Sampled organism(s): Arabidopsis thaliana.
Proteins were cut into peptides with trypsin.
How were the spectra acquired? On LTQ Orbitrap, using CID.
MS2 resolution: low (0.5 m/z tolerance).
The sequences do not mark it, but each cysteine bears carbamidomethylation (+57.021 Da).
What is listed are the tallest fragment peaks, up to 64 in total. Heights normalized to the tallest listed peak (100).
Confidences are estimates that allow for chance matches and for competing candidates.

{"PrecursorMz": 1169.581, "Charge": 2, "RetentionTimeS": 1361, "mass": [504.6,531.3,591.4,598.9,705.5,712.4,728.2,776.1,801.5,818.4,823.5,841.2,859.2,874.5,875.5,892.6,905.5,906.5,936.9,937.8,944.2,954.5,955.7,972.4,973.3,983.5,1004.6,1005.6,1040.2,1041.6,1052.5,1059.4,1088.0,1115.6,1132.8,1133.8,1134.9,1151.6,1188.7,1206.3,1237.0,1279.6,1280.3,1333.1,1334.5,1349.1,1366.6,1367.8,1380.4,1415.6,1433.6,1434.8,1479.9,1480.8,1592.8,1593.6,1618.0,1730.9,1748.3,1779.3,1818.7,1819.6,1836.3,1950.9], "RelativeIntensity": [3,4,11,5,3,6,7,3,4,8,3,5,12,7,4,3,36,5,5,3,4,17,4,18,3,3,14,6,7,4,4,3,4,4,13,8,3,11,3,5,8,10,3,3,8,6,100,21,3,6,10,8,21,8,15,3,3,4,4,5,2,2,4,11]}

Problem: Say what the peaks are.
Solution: 591.4 (y5), 818.4 (y7), 905.5 (y8), 1004.6 (y9), 1132.8 (y10), 1279.6 (y11), 1366.6 (y12), 1479.9 (y13), 1592.8 (y14), 859.2 (b8), 972.4 (b9), 1059.4 (b10), 1334.5 (b12), 1433.6 (b13), 801.5 (y7-NH3), 1115.6 (y10-NH3), 728.2 (b7-H2O), 1041.6 (b10-H2O), 1188.7 (b11-H2O), 1415.6 (b13-H2O), 1730.9 (b16-NH3), 954.5 (b9-H2O or y17(2+)), 906.5 (y8 isotope), 973.3 (b9 isotope), 1005.6 (y9 isotope), 1133.8 (y10 isotope), 1367.8 (y12 isotope), 1434.8 (b13 isotope), 1480.8 (y13 isotope)

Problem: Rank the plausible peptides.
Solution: {"EMLGEGELISFQVSNLSDELK": "99%"}